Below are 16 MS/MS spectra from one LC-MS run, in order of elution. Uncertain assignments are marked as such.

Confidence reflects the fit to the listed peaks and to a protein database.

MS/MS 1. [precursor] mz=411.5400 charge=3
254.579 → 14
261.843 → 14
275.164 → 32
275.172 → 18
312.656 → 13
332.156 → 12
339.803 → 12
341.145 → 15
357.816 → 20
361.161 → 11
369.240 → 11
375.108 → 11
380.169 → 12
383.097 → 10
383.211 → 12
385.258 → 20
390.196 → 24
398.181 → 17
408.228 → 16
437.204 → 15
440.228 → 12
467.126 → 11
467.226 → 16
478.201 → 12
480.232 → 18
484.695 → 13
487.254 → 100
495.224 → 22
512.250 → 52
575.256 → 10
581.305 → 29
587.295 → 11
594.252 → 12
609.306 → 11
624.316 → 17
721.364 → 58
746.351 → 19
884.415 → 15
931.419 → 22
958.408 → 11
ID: KGYYPHPDGAK [0.99]
Monoisotopic mass: 1231.5986 Da
Precursor error: -0.3 ppm
Protein match: Ribosomal-protein-S18-alanine acetyltransferase (CCNA_00056, A0A0H3C3N4)
Protein positions: 129-139
Species: Caulobacter vibrioides
What each peak is:
275.17	y3
390.20	y4
487.25	y5
624.32	y6
312.66	y6²⁺
721.36	y7
884.42	y8
512.25	b4
609.31	b5
746.35	b6
332.16	b3-NH3
495.22	b4-NH3
581.31	a5
341.15	internal PDGA
398.18	internal YPH
575.26	internal PHPDGA

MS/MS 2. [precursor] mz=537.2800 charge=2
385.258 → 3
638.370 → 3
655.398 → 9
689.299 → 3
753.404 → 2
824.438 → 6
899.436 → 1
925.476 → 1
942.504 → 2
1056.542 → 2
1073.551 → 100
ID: MTADGGRPLR [0.90]
Monoisotopic mass: 1072.5448 Da
Precursor error: +0.6 ppm
Protein match: N-succinylglutamate 5-semialdehyde dehydrogenase 1 (astD1, Q9AAL5)
Protein positions: 326-335
Species: Caulobacter vibrioides
What each peak is:
385.26	y3
655.40	y6
942.50	y9
689.30	b7
899.44	b9
638.37	y6-NH3
753.40	y7-NH3
824.44	y8-NH3
925.48	y9-NH3
1073.55	parent

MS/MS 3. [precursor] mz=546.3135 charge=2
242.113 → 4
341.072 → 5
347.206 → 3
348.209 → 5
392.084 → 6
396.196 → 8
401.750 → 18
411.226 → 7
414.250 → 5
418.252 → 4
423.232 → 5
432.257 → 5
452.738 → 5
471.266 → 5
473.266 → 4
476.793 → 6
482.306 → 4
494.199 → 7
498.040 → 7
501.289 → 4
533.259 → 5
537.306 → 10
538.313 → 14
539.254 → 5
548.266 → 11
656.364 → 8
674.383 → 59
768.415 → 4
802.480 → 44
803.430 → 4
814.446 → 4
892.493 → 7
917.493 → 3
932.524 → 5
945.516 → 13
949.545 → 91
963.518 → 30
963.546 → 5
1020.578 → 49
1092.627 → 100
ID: AAFKELREK [0.99]
Monoisotopic mass: 1090.6135 Da
Precursor error: -1.0 ppm
Protein match: Elongation factor G (fusA, B8H414)
Protein positions: 588-596
Species: Caulobacter vibrioides
What each peak is:
432.26	y3
674.38	y5
802.48	y6
401.75	y6²⁺
949.55	y7
1020.58	y8
418.25	b4
945.52	b8
473.27	b8²⁺
414.25	y3-H2O
656.36	y5-H2O
932.52	y7-NH3
537.31	parent-H2O²⁺
347.21	internal AFK

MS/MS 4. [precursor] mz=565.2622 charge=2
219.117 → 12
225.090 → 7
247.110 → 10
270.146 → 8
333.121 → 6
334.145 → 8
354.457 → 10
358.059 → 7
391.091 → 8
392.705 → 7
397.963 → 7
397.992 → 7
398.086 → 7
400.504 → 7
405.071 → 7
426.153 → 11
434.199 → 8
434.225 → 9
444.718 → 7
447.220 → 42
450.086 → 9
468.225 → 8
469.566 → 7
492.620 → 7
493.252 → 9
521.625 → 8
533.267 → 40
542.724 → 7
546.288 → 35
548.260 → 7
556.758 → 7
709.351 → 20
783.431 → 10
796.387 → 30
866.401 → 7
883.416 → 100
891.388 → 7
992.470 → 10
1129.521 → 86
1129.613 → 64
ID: M[+15.9949]VSSYVGENK [0.99]
Monoisotopic mass: 1128.5121 Da
Precursor error: -2.0 ppm
What each peak is:
447.22	y4
546.29	y5
709.35	y6
796.39	y7
883.42	y8
247.11	b2
334.15	b3
270.15	b3-CH4SO
219.12	a2
533.27	parent-CH4SO²⁺
1129.52	parent

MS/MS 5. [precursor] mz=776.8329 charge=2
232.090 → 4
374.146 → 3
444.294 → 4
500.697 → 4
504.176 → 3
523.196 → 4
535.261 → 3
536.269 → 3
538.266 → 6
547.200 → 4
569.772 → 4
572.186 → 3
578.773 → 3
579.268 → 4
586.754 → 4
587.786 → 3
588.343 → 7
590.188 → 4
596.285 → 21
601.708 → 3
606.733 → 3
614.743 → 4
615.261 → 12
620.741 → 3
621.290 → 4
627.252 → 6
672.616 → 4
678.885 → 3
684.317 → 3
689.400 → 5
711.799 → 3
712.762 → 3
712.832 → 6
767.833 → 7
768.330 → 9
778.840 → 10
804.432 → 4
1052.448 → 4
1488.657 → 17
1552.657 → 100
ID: GEIHTM[+15.9949]SMDGGVM[+15.9949]R [0.30] / GEIHTMSM[+15.9949]DGGVM[+15.9949]R [0.20] / GEIHTM[+15.9949]SM[+15.9949]DGGVMR [0.10] / something unlisted [0.40]
Localization is not certain.
What each peak is (top candidate):
535.26	y5
627.25	y11²⁺
538.27	b5
1052.45	y10-CH4SO
500.70	b9-H2O²⁺
767.83	parent-H2O²⁺
768.33	parent-NH3²⁺
1552.66	parent

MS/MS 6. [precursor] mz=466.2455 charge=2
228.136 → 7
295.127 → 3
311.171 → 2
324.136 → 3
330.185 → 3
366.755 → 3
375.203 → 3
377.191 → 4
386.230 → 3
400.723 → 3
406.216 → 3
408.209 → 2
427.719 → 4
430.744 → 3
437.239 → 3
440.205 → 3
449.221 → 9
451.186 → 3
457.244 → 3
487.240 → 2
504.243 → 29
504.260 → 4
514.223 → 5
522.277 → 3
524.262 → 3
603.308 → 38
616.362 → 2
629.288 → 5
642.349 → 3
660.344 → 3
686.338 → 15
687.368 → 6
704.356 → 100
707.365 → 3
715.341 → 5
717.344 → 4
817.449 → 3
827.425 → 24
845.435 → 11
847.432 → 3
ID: NLTVEEAR [0.99]
Monoisotopic mass: 930.4771 Da
Precursor error: -0.7 ppm
Protein match: Molybdopterin molybdenumtransferase (CCNA_03315, A0A0H3CCZ0)
Protein positions: 11-18
Species: Caulobacter vibrioides
What each peak is:
375.20	y3
504.24	y4
603.31	y5
704.36	y6
817.45	y7
228.14	b2
686.34	b6
311.17	b3-H2O
457.24	parent-H2O²⁺

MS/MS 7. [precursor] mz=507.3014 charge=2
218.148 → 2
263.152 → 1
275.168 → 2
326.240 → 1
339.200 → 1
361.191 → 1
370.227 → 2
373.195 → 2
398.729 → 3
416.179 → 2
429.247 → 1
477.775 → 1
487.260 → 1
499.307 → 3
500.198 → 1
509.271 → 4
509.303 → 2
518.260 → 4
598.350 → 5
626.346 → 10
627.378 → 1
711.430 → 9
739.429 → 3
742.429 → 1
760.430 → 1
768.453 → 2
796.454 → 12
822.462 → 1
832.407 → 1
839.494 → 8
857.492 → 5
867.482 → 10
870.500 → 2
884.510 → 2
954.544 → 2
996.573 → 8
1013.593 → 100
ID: RPLMGAIGAK [0.99]
Monoisotopic mass: 1012.5852 Da
Precursor error: +3.0 ppm
Protein match: UDP-N-acetylmuramoyl-L-alanyl-D-glutamate--2,6-diaminopimelate ligase (murE, Q9A595)
Protein positions: 388-397
Species: Caulobacter vibrioides
What each peak is:
218.15	y2
275.17	y3
760.43	y8
857.49	y9
429.25	y9²⁺
626.35	b6
739.43	b7
796.45	b8
398.73	b8²⁺
867.48	b9
598.35	a6
711.43	a7
768.45	a8
839.49	a9
1013.59	parent

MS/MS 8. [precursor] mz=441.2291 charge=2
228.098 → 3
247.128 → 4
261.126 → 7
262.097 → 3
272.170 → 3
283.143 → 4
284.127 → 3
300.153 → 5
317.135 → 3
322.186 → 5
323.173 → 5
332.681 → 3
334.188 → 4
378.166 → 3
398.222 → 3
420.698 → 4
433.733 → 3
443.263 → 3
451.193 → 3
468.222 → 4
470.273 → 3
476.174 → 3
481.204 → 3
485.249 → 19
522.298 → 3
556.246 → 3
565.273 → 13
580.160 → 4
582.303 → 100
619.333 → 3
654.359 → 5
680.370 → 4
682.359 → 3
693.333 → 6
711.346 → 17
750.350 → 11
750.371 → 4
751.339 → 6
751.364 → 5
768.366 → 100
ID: IGEPYFR [0.99]
Monoisotopic mass: 880.4443 Da
Precursor error: -0.7 ppm
Protein match: Succinyl-CoA:coenzyme A transferase (CCNA_03840, A0A0H3CG62)
Protein positions: 215-221
Species: Caulobacter vibrioides
What each peak is:
322.19	y2
485.25	y3
582.30	y4
711.35	y5
768.37	y6
300.15	b3
468.22	y3-NH3
565.27	y4-NH3
283.14	y4-NH3²⁺
693.33	y5-H2O
750.35	y6-H2O
751.34	y6-NH3

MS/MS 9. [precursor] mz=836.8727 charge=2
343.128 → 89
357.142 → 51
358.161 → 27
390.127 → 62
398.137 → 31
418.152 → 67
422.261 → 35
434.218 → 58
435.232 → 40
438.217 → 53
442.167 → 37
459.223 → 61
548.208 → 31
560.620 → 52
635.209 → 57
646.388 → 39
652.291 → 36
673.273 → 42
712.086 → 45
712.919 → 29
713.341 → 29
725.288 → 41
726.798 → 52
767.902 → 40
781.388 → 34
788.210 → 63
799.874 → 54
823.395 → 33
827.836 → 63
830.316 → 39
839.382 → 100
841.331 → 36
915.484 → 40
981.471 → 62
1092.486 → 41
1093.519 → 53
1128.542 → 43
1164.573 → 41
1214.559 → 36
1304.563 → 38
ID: DGTDASFM[+15.9949]ADVIEASK [0.60] / something unlisted [0.40]
What each peak is:
434.22	y4
646.39	y6
915.48	y9-CH4SO
1304.56	b13-CH4SO

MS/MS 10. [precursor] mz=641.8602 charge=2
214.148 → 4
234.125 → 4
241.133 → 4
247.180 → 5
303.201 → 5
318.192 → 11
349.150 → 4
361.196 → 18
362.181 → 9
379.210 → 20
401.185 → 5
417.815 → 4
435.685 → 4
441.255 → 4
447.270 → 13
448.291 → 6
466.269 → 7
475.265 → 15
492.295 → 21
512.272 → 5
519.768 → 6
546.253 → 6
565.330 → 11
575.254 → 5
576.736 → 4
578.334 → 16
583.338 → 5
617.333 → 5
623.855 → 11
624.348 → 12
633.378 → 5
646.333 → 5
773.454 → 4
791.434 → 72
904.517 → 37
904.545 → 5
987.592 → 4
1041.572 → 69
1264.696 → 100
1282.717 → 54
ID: QLHLPEVYGVK [0.99]
Monoisotopic mass: 1281.7081 Da
Precursor error: -1.8 ppm
Protein match: Ribonucleoside-diphosphate reductase subunit beta (CCNA_00261, A0A0H3C4U9)
Protein positions: 276-286
Species: Caulobacter vibrioides
What each peak is:
303.20	y3
466.27	y4
565.33	y5
791.43	y7
904.52	y8
1041.57	y9
379.21	b3
492.30	b4
361.20	b3-H2O
362.18	b3-NH3
475.27	b4-NH3
1282.72	parent
546.25	internal PEVYG

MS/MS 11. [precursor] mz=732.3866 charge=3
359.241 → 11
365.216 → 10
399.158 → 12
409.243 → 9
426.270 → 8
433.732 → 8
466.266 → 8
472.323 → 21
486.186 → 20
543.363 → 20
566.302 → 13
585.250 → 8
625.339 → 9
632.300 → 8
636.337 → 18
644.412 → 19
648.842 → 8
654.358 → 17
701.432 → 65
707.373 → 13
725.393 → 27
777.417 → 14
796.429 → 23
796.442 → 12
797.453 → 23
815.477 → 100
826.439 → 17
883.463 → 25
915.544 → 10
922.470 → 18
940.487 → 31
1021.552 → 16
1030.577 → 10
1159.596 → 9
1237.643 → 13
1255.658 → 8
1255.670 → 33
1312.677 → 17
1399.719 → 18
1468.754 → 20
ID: QLALGGGGAASGPEDVNGTALIAR [0.99]
Monoisotopic mass: 2194.1342 Da
Precursor error: +1.7 ppm
Protein match: Alanine--tRNA ligase (alaS, Q9A5C1)
Protein positions: 759-782
Species: Caulobacter vibrioides
What each peak is:
359.24	y3
472.32	y4
543.36	y5
644.41	y6
701.43	y7
815.48	y8
1255.67	y12
1312.68	y13
1399.72	y14
426.27	b4
654.36	b8
725.39	b9
796.43	b10
883.46	b11
940.49	b12
797.45	y8-H2O
1237.64	y12-H2O
409.24	b4-NH3
466.27	b5-NH3
636.34	b8-H2O
707.37	b9-H2O
922.47	b12-H2O

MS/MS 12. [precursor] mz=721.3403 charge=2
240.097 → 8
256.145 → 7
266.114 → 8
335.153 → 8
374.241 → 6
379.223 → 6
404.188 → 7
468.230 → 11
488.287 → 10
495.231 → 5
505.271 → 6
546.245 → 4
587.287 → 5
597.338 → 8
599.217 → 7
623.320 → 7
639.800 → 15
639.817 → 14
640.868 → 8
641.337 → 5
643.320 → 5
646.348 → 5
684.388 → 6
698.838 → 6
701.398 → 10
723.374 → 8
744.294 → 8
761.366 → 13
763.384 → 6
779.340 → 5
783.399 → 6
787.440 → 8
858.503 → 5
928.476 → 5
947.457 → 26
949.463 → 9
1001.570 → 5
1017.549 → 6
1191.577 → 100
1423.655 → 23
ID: YSPFWDTDIAAR [0.90]
Monoisotopic mass: 1440.6674 Da
Precursor error: -0.9 ppm
Protein match: Pyrazinamidase/nicotinamidase (CCNA_01228, A0A0H3C612)
Protein positions: 121-132
Species: Caulobacter vibrioides
What each peak is:
646.35	y6
761.37	y7
947.46	y8
1191.58	y10
639.82	y11²⁺
495.23	b4
587.29	y10-H2O²⁺

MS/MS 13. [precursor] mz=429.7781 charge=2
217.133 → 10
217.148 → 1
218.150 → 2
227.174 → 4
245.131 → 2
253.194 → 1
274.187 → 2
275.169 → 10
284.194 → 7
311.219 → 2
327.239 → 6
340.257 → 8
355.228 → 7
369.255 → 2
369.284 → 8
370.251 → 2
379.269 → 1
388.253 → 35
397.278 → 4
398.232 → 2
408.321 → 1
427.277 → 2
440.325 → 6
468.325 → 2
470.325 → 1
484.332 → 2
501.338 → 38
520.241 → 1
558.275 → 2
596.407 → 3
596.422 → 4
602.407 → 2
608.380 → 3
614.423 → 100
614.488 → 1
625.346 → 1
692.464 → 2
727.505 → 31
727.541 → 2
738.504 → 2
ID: MLLLLGAK [0.99]
Monoisotopic mass: 857.5408 Da
Precursor error: +0.9 ppm
Protein match: cysteine synthase (CCNA_03740, A0A0H3CE62)
Protein positions: 125-132
Species: Caulobacter vibrioides
What each peak is:
218.15	y2
275.17	y3
388.25	y4
501.34	y5
614.42	y6
727.51	y7
245.13	b2
217.13	a2
227.17	internal LL
284.19	internal LLG
340.26	internal LLL
397.28	internal LLLG

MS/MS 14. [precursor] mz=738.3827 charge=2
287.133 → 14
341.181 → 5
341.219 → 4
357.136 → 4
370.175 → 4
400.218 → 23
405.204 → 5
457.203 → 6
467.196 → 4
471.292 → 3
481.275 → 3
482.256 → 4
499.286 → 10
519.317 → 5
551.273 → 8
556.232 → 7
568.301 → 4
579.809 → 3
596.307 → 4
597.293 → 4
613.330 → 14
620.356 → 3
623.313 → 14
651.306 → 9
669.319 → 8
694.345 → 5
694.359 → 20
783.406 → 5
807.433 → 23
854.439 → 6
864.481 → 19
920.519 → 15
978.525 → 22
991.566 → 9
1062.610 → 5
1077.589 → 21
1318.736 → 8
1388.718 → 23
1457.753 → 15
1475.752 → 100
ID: SPGDGAALLAAFETR [0.99]
Monoisotopic mass: 1474.7416 Da
Precursor error: +6.3 ppm
Protein match: Bifunctional protein HldE (hldE, Q9A2C5)
Protein positions: 130-144
Species: Caulobacter vibrioides
What each peak is:
405.20	y3
623.31	y5
694.35	y6
807.43	y7
920.52	y8
991.57	y9
1062.61	y10
1388.72	y14
357.14	b4
556.23	b7
669.32	b8
467.20	b6-H2O
651.31	b8-H2O
1475.75	parent

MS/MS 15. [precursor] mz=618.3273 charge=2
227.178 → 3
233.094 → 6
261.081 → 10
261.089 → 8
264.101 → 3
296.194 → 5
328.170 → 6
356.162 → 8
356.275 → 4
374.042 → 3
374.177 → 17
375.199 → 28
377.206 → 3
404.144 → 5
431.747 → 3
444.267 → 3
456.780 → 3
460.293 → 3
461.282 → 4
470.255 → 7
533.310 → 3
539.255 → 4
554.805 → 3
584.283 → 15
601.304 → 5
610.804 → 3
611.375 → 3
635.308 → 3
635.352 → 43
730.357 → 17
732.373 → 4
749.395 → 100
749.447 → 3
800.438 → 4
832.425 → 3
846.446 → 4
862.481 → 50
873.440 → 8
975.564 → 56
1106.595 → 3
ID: EMILNFIAER [0.99]
Monoisotopic mass: 1234.6380 Da
Precursor error: +1.7 ppm
Protein match: Acyl-CoA dehydrogenase (CCNA_02413, A0A0H3CC12)
Protein positions: 370-379
Species: Caulobacter vibrioides
What each peak is:
375.20	y3
635.35	y5
749.40	y6
862.48	y7
431.75	y7²⁺
975.56	y8
1106.60	y9
261.09	b2
374.18	b3
601.30	b5
732.37	y6-NH3
356.16	b3-H2O
584.28	b5-NH3
730.36	b6-H2O
233.09	a2
227.18	internal IL

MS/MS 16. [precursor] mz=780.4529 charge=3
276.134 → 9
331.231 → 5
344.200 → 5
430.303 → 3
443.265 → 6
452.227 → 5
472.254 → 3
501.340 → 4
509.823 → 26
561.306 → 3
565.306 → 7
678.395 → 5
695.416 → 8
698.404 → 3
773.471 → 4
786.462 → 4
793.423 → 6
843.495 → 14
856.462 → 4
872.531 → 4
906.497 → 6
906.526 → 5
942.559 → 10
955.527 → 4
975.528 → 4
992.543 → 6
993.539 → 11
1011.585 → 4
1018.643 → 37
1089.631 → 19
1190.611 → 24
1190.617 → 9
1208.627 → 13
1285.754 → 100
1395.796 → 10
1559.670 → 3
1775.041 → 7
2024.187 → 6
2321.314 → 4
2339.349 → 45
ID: SNIHIIDLSQSIPLLHQALVK [0.99]
Monoisotopic mass: 2338.3373 Da
Precursor error: -0.2 ppm
Protein match: Small ribosomal subunit protein uS2 (rpsB, B8GWS3)
Protein positions: 38-58
Species: Caulobacter vibrioides
What each peak is:
430.30	y4
695.42	y6
1018.64	y9
509.82	y9²⁺
1775.04	y16
452.23	b4
565.31	b5
678.40	b6
793.42	b7
906.50	b8
993.54	b9
561.31	b10²⁺
1208.63	b11
955.53	b17²⁺
975.53	b9-H2O
1190.62	b11-H2O
2339.35	parent
Looks chimeric with: FQPVFVGDVAAVIAK (2+, m/z 780.94): b2 276.13, b4 472.25, y5 501.34, y9 843.50, y10 942.56, y11 1089.63, y13 1285.75

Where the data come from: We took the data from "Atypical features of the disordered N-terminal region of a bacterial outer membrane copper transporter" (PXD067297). Biological source: Caulobacter vibrioides NA1000. Experimental condition: strain: NA1000; medium: PYE. Enzyme: trypsin. Instrument = timsTOF Pro.